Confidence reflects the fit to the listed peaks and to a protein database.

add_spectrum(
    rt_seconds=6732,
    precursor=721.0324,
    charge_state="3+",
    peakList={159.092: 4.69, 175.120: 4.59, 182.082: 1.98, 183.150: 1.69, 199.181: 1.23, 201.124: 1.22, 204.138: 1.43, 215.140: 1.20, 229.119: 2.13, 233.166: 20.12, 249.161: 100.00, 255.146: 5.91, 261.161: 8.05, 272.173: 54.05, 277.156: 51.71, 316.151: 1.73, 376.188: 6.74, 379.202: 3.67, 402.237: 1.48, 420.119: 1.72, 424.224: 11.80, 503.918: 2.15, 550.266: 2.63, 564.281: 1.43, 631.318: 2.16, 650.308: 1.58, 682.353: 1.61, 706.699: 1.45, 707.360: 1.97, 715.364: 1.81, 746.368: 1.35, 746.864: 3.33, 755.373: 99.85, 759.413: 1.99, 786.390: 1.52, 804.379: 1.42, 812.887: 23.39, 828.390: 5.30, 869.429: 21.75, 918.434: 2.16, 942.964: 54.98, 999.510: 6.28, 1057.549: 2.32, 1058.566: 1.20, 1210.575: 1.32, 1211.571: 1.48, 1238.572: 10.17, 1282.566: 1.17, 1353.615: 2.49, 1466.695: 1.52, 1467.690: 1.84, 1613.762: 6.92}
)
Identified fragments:
mz,ion
175.120,y1+ +R
272.173,y2+ +P
564.281,y4+ +YE
828.390,y6+ +TY
550.266,y8++ +RD
650.308,y10++ +AE
755.373,y12++ +PL
812.887,y13++ +D
869.429,y14++ +I
942.964,y15++ +F
999.510,y16++ +L
277.156,b2+ +YL
424.224,b3+ +F
255.146,y2-NH3+
1282.566,y10-NH3+
746.368,y12-H2O++
746.864,y12-NH3++
804.379,y13-NH3++
249.161,a2+
201.124,internal ID-CO
229.119,internal ID
233.166,internal LF-CO
261.161,internal LF
376.188,internal FID
682.353,internal PLAERD
Best match: YLFIDPLAERDTYYEPR (confidence 99%)
PTMs: none | Chemical formula: C101H145N23O30 | Calculated monoisotopic mass: 2160.0528 Da | Error: +10.4 ppm | Intensity explained: 88% | Cleavages seen: 11 of 16 | Neutral mass: 2160.075 Da | Order taken from the database: P6-L7, A8-E9, R10-D11, T12-Y13, Y14-E15

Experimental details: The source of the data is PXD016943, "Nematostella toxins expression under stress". Organism of origin: Nematostella vectensis. Experimental condition: material: whole polyps (3 females pooled); strain: North Carolina population; treatment: control (20 °C, normal conditions). The enzyme used for digestion was trypsin. Spectra were acquired by HCD fragmentation; the instrument was Q Exactive.